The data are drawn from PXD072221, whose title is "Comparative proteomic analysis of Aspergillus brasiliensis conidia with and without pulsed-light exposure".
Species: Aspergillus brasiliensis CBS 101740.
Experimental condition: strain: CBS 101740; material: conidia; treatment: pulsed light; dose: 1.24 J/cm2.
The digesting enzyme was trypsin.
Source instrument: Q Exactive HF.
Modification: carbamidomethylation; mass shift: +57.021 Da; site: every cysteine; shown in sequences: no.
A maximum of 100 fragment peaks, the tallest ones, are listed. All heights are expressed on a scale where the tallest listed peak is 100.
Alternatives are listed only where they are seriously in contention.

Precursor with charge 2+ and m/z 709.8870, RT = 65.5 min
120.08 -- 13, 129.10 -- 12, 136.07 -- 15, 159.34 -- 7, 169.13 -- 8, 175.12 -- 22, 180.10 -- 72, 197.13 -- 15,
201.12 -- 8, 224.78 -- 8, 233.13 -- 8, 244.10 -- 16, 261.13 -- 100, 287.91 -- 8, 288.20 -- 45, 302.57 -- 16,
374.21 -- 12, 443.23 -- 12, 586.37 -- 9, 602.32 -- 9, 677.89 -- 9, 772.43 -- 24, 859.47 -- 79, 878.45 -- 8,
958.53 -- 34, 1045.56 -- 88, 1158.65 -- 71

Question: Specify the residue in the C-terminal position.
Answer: R = arginine.

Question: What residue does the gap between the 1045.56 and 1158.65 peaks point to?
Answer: The difference is 113.09, which corresponds to leucine or isoleucine (L/I), residue mass 113.08.

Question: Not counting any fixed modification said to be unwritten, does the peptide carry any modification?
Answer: Yes, modified as follows: oxidation on M2.

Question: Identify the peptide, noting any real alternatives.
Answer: IM(+15.99)ISVSGIQADLR
Probability: 99%

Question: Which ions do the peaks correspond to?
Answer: 175.12 [y1+] | 197.13 [b2-CH4SO+] | 201.12 [internal-IS] | 233.13 [a2+] | 261.13 [b2+] | 288.20 [y2+] | 374.21 [b3+] | 443.23 [b4-H2O+] | 602.32 [y5+] | 677.89 [precursor-CH4SO++] | 772.43 [y7+] | 859.47 [y8+] | 958.53 [y9+] | 1045.56 [y10+] | 1158.65 [y11+]

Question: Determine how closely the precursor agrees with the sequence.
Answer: We calculate m/z 709.8872, so the error is -0.3 ppm.

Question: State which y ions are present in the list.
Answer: y1, y2, y5, y7, y8, y9, y10 and y11.

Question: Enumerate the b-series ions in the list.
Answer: b2 and b3.